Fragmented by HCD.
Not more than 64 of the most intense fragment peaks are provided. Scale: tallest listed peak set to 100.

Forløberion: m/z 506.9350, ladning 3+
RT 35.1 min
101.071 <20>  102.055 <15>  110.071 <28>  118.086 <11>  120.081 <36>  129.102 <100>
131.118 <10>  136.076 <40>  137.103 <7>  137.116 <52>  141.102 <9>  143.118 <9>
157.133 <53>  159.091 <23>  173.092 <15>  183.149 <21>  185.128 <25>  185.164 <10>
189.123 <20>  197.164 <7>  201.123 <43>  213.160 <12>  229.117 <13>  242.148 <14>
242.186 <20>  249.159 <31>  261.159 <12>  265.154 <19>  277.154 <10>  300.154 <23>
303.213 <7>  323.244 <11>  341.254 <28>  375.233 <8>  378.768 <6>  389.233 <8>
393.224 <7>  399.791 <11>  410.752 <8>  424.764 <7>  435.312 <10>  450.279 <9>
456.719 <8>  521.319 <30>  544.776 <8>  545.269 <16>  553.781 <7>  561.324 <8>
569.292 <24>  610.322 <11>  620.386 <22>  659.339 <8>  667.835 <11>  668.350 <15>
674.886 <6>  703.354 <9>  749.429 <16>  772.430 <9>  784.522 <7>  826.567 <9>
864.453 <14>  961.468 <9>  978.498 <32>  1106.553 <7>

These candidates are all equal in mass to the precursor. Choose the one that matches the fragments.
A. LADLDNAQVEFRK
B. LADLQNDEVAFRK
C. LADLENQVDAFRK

Answer B: LADLQNDEVAFRK. How many b and y ions does each candidate match? 9 for A, 15 for B and 11 for C.

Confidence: 0.99
Annotated peaks: 303.213 [y2 +RK] | 450.279 [y3 +F] | 521.319 [y4 +A] | 261.159 [y4++] | 620.386 [y5 +V] | 749.429 [y6 +E] | 864.453 [y7 +D] | 978.498 [y8 +N] | 1106.553 [y9 +Q] | 553.781 [y9++] | 610.322 [y10++ +L] | 667.835 [y11++ +D] | 703.354 [y12++ +A] | 185.128 [b2 +LA] | 300.154 [b3 +D] | 129.102 [y1-H2O] | 961.468 [y8-NH3] | 544.776 [y9-H2O++] | 545.269 [y9-NH3++] | 157.133 [a2] | 101.071 [Imm-Q] | 102.055 [Imm-E] | 120.081 [Imm-F]